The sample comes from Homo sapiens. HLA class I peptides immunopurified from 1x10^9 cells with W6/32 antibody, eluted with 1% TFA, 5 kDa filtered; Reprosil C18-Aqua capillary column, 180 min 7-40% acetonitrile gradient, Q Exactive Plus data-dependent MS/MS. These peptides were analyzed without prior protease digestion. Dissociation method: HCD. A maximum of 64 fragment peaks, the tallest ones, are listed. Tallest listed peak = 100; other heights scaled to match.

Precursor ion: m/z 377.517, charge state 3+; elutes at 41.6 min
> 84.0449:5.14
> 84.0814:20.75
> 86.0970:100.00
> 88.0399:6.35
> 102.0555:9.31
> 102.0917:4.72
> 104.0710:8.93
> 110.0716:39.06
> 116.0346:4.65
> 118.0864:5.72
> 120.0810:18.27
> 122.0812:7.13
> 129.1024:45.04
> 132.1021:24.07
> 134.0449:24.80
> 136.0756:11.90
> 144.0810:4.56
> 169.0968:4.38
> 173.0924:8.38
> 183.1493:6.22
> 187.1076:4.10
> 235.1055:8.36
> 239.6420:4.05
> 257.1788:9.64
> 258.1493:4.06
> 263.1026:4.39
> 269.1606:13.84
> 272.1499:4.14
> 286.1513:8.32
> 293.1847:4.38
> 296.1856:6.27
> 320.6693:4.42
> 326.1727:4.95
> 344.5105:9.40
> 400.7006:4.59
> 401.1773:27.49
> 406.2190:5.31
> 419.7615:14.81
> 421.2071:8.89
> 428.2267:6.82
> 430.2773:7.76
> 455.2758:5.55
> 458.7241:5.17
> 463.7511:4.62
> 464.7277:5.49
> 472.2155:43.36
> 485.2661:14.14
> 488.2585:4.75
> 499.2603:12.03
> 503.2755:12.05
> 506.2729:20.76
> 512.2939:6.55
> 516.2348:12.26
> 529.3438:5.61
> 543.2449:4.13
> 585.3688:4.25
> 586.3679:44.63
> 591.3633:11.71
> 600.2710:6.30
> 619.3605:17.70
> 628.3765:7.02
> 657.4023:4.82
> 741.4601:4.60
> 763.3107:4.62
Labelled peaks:
84.04	imm(E-H2O)
86.10	imm(L/I)
88.04	imm(D)
102.06	imm(E)
110.07	imm(H)
120.08	imm(F)
132.10	y1
187.11	a2
269.16	y2
320.67	y5^2+
406.22	y3
458.72	y7^2+
503.28	y4
516.23	y8^2+
Rank 1: VDFEHPHHL
Probability: 0.99
PTMs: none
Calculated monoisotopic mass: 1129.5305 Da
Matched intensity: 33%
Protein: Cell adhesion molecule-related/down-regulated by oncogenes (CDON, Q4KMG0)
Protein positions: 1082-1090
Protein's organism: Homo sapiens
Observed mass: 1129.529 Da